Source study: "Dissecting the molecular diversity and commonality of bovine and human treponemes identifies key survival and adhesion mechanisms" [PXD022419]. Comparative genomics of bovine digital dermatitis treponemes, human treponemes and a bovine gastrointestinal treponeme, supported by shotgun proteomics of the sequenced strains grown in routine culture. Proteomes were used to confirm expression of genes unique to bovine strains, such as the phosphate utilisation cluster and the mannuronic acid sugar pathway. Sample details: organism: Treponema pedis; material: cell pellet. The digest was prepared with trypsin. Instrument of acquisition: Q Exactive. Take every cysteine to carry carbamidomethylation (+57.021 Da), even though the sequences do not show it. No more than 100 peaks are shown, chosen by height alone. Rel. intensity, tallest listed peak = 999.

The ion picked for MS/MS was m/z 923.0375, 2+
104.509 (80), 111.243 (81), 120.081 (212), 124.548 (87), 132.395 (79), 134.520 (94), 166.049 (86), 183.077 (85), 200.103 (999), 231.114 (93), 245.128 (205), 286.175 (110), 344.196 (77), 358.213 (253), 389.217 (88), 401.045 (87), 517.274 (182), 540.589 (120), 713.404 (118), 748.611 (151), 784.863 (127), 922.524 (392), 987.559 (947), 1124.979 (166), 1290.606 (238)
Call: AQIFTLAIPFLIQNQK
P(correct): 90%
Precursor mass error: +2.4 ppm; Matched intensity: 60%; Cleavages seen: 4 of 15; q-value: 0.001; Order not fixed by the main ion series: A1-Q2, I3-I8, P9-I12, N14-K16
Peak assignments: imm. F = 120.08, b2-NH3 = 183.08, b2 = 200.10, internal PF = 245.13, internal TLA = 286.18, internal IPF = 358.21, y3 = 389.22, y4 = 517.27, y8 = 987.56